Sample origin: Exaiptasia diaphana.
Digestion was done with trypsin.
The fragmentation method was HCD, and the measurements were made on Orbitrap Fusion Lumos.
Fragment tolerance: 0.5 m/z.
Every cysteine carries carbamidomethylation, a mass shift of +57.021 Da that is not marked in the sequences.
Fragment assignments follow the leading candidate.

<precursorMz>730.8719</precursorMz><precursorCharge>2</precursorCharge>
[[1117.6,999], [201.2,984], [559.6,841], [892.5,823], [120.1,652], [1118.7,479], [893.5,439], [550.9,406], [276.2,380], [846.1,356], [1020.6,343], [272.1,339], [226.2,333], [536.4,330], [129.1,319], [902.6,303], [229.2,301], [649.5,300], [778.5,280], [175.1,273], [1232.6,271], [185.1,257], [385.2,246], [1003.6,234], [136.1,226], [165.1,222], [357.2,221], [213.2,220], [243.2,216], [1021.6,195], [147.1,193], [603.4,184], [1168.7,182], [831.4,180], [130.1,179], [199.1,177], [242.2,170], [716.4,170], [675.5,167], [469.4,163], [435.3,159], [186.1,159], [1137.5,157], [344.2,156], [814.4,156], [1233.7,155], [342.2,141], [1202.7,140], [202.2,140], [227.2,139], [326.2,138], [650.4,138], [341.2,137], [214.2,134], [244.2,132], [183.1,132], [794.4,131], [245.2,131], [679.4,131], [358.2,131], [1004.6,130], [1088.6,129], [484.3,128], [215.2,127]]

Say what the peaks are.
- 175.1: y_1 +R
- 435.3: y_3 +FL
- 536.4: y_4 +T
- 649.5: y_5 +L
- 778.5: y_6 +E
- 892.5: y_7 +N
- 1020.6: y_8 +Q
- 1117.6: y_9 +P
- 559.6: y_9(2+)
- 1232.6: y_10 +D
- 229.2: b_2 +DI
- 344.2: b_3 +D
- 1003.6: y_8-NH3
- 326.2: b_3-H2O
- 794.4: b_7-H2O
- 201.2: a_2
- 120.1: imm. F
- 650.4: y_5 13C
- 893.5: y_7 13C
- 1004.6: y_8-NH3 13C
- 1021.6: y_8 13C
- 1118.7: y_9 13C
- 1233.7: y_10 13C

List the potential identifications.
DIDPQNELTFLR
Certainty: confident

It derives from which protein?
Roadblock/LAMTOR2 domain-containing protein (A0A913Y7P0), residues 127 to 138.

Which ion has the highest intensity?
The peak at m/z 1117.6 is the ion y_9, which here means the last 9 residues (PQNELTFLR), charge 1+.

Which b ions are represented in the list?
b2 and b3.

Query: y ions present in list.
y1, y3, y4, y5, y6, y7, y8, y9 and y10.